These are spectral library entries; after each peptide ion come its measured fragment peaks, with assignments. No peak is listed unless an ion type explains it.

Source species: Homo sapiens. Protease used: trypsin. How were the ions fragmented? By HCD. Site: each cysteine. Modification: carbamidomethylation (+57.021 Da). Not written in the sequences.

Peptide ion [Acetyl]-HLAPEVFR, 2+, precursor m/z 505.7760
110.072 59 Imm-H
120.081 121 Imm-F
152.082 135 a1
175.120 97 y1
180.077 19 b1
265.166 77 a2
275.151 285 b2-18
293.161 82 b2
346.188 133 b3-18
421.256 47 y3
496.770 340 precursor-18^2+
647.351 299 y5
701.372 39 y6-17
718.391 999 y6
831.476 115 y7
How sure: very strong